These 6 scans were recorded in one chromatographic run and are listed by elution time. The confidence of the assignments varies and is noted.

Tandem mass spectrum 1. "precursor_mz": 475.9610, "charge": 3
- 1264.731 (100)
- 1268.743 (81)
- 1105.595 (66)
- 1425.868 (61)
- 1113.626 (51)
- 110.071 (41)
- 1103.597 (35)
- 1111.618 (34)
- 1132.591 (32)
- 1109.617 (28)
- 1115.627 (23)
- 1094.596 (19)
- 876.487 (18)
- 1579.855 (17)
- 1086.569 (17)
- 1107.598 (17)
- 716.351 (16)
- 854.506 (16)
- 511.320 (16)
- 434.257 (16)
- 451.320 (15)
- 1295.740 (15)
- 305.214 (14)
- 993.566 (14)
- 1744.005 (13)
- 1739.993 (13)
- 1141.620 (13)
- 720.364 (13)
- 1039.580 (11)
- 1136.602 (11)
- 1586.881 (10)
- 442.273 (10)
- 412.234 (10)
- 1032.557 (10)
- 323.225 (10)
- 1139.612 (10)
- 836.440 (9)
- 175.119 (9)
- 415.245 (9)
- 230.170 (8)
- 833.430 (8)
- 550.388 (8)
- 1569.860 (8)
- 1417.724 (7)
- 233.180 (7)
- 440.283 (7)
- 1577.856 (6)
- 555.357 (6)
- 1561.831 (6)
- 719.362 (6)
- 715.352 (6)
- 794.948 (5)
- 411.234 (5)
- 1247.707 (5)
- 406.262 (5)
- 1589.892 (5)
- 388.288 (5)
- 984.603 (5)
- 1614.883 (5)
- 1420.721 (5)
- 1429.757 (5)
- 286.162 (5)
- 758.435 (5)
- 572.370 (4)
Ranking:
1. (tmtpro)-HLIADVK(tmtpro) with a sodium ion in place of a proton (+21.982 Da); the site is not settled (40%)
Ion assignments:
110.071 → imm H
305.214 → cleaved tag
442.273 → b_1
451.320 → y_1
550.388 → y_2
555.357 → b_2
758.435 → y_4
876.487 → b_5
984.603 → y_6
1425.868 → p

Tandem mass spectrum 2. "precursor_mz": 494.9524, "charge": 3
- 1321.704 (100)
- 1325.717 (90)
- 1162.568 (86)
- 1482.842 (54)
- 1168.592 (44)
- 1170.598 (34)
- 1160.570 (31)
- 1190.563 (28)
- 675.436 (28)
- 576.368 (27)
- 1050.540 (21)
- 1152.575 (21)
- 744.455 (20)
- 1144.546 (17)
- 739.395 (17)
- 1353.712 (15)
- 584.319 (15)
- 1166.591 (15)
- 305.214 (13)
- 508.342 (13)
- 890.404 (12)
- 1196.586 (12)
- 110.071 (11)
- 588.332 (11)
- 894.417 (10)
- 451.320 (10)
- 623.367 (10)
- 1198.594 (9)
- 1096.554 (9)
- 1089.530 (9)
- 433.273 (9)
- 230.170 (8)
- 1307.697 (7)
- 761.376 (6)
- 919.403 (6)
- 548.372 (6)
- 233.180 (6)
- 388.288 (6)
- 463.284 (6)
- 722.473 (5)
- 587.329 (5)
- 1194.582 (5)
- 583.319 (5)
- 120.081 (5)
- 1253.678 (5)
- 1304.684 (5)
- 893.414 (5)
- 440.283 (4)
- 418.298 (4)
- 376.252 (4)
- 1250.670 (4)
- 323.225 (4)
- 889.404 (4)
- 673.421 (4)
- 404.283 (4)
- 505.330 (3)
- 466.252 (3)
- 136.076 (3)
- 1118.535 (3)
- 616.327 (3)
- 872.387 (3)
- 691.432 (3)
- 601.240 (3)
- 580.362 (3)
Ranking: none found

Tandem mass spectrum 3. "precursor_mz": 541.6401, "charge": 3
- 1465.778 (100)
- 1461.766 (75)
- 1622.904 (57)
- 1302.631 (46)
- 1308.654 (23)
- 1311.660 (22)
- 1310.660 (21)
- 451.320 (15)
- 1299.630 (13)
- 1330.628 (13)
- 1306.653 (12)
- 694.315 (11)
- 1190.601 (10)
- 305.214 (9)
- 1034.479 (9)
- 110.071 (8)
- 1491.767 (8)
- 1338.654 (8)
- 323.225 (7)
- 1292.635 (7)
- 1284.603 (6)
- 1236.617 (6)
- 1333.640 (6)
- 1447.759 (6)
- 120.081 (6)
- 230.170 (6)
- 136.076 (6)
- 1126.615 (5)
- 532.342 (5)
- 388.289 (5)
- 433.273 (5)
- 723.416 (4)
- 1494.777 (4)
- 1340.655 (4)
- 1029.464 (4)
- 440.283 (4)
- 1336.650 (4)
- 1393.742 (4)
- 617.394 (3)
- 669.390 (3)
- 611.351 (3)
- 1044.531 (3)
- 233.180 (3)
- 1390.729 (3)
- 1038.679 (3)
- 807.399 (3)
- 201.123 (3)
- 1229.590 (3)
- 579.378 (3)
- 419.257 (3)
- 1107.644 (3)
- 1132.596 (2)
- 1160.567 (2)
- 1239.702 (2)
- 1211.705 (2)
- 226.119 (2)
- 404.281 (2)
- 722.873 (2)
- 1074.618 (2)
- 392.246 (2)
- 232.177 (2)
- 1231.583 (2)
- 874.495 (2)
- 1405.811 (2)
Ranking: unknown

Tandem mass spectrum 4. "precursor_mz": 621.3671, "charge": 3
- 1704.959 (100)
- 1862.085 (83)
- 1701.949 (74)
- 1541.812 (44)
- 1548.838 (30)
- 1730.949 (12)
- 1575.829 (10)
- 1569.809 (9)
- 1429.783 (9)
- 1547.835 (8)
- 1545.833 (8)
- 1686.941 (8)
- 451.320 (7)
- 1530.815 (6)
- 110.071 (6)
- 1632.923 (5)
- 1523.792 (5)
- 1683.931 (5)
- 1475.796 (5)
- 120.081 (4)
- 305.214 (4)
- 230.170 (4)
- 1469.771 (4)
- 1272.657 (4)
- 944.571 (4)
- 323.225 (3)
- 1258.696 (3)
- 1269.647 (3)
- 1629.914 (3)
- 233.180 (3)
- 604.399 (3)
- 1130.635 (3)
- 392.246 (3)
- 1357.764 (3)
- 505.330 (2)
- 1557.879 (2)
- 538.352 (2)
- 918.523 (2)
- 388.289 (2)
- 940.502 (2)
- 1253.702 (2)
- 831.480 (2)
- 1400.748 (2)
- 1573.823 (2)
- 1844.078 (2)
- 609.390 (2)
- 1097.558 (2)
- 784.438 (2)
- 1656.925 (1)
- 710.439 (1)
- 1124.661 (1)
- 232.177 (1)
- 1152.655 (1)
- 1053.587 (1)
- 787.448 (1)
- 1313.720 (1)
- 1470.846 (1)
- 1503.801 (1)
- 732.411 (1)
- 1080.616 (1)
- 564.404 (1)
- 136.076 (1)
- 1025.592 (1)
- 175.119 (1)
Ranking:
1. (tmtpro)-SLVQGELVTASK(tmtpro) + a sodium ion in place of a proton (+21.982 Da) (site open) (40%)
Ion assignments:
305.214 → cleaved tag
392.246 → b_1
451.320 → y_1
505.330 → b_2
538.352 → y_2
604.399 → b_3
609.390 → y_3
710.439 → y_4
940.502 → b_6
1025.592 → a_7
1053.587 → b_7
1124.661 → a_8
1130.635 → y_8
1152.655 → b_8
1253.702 → b_9
1258.696 → y_9
1357.764 → y_10
1470.846 → y_11
1862.085 → p

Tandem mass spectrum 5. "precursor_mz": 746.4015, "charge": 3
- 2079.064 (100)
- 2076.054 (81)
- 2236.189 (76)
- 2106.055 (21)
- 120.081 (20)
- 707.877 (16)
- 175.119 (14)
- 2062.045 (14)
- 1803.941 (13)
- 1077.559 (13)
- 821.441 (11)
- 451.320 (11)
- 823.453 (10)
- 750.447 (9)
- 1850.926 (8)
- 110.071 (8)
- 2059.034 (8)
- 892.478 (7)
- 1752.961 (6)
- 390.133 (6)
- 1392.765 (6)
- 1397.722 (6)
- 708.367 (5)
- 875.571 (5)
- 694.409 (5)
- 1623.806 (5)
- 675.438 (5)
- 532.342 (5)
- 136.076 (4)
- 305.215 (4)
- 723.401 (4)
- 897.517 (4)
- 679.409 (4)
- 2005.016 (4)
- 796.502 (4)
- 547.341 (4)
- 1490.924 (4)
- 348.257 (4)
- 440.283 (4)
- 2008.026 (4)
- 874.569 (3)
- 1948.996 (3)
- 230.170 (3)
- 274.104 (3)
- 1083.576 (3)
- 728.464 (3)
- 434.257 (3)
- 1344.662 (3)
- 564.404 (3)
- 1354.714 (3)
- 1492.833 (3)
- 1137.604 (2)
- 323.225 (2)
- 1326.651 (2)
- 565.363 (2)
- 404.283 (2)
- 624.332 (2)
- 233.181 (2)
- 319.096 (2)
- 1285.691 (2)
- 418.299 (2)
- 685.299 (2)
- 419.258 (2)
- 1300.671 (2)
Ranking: unidentified

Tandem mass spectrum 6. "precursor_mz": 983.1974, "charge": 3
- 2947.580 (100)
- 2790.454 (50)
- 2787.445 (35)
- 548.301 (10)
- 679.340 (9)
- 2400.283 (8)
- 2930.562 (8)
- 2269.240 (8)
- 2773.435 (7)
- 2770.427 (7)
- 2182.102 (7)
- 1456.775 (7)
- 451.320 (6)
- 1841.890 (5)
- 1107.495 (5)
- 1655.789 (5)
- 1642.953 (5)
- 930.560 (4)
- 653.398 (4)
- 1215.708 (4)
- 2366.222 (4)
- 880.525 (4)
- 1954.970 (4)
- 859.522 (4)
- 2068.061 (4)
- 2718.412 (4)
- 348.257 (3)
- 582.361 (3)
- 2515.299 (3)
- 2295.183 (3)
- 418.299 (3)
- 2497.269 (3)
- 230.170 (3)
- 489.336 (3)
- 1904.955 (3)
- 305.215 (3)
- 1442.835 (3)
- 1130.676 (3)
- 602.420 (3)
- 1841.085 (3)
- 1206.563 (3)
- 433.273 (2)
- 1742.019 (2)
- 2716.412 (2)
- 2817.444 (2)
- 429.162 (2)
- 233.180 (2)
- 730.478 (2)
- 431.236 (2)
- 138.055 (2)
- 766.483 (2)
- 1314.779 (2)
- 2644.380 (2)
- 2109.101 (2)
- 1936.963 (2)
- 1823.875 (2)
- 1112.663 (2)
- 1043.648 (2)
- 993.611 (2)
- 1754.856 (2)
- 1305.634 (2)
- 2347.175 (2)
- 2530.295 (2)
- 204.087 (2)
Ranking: unknown

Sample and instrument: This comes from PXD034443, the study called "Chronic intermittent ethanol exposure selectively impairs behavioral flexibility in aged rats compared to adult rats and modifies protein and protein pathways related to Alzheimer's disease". In terms of species, the sample is from Rattus norvegicus. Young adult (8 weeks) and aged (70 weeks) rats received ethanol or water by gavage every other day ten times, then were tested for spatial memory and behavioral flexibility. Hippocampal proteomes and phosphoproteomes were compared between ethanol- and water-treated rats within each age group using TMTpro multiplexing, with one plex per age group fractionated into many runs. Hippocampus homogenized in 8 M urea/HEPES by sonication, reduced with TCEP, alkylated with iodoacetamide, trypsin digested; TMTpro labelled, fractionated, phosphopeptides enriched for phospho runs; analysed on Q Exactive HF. The sample: material: hippocampus; time: aged (70 weeks old at start); tmt mix: ethanol gavage and water gavage rats; fraction: 8. Digestion was done with trypsin. Instrument for these spectra: Q Exactive HF.